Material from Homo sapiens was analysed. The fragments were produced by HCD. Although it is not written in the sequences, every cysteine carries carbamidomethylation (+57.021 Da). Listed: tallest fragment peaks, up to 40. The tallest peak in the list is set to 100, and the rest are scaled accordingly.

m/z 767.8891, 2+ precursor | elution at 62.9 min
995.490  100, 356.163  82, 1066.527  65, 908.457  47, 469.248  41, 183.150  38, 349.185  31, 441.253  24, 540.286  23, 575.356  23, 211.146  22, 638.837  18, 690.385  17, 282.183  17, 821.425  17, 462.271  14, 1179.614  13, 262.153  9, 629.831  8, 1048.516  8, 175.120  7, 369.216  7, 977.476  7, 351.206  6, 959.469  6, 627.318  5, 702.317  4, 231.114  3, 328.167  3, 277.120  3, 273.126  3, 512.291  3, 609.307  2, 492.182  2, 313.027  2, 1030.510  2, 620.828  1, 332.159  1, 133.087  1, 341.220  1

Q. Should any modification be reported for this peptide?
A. Yes, it bears cyclisation to pyroglutamate on the N-terminus.

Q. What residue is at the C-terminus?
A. Residue: arginine (R).

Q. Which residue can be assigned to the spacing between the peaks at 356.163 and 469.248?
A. The spacing of 113.085 matches leucine or isoleucine (L/I), whose residue mass is 113.084.

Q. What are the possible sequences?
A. (pyro)-QFPLASSMDLLSSR, probability 0.99

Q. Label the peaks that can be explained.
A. y1 = 175.120, int PL-28 = 183.150, int PL = 211.146, a2 = 231.114, y2 = 262.153, int PLA = 282.183, a3 = 328.167, y3-17 = 332.159, y3 = 349.185, b3 = 356.163, int PLAS = 369.216, a4 = 441.253, y4 = 462.271, b4 = 469.248, a5 = 512.291, b5 = 540.286, y5 = 575.356, b6-18 = 609.307, b6 = 627.318, y12-18^2 = 629.831, y12^2 = 638.837, y6 = 690.385, y7 = 821.425, y8 = 908.457, y9-18 = 977.476, y9 = 995.490, y10-18 = 1048.516, y10 = 1066.527, y11 = 1179.614

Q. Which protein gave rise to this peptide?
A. Breast cancer anti-estrogen resistance protein 3 (BCAR3, O75815), residues 18 to 31.